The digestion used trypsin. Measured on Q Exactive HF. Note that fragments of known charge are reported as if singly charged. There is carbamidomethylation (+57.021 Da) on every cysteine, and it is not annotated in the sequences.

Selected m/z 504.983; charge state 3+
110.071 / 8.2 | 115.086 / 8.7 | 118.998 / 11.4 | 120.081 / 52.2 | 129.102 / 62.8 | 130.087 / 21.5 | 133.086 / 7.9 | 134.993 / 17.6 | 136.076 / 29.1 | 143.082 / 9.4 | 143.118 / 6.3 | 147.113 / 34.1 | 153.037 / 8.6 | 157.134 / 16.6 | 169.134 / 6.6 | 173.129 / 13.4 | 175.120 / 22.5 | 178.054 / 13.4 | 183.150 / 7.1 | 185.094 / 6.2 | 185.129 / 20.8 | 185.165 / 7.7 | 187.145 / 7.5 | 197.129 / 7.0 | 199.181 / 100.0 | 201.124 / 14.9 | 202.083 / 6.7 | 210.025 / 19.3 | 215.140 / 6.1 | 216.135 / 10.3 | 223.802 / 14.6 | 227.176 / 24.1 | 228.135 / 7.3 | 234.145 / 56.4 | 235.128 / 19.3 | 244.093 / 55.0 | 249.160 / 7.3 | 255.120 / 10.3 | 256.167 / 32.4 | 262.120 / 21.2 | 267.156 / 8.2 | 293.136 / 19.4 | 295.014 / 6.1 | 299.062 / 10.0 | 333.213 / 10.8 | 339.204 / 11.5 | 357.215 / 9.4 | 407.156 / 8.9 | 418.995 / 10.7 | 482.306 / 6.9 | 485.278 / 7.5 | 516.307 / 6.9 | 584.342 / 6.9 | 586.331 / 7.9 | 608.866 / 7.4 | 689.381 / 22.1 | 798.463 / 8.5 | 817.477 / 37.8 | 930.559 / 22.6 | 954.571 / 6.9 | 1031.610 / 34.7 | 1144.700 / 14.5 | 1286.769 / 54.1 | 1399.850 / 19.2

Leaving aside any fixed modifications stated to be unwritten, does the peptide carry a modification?
No modifications to list.

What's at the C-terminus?
Lysine, K.

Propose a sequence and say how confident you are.
ILAALTLKNELVSK
Reliability: near certain

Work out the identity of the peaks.
  147.113 y1 +K
  234.145 y2 +S
  333.213 y3 +V
  689.381 y6 +NEL
  817.477 y7 +K
  930.559 y8 +L
  1031.610 y9 +T
  516.307 y9++
  1144.700 y10 +L
  1286.769 y12 +AA
  1399.850 y13 +L
  227.176 b2 +IL
  129.102 y1-H2O
  130.087 y1-NH3
  216.135 y2-H2O
  215.140 y4-NH3++
  199.181 a2
  115.086 internal-AA-CO
  143.082 internal-AA
  157.134 internal-LA-CO
  185.129 internal-LA
  244.093 internal-NE
  256.167 internal-LAA
  357.215 internal-AALT

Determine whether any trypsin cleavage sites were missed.
1, after K8.

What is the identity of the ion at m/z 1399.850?
m/z 1399.850 = y13; the last 13 residues (LAALTLKNELVSK), charge 1+.

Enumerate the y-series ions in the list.
y1, y2, y3, y6, y7, y8, y9, y10, y12 and y13.

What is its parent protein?
Importin subunit beta-1 (KAP95, Q06142, Saccharomyces cerevisiae), residues 59 to 72.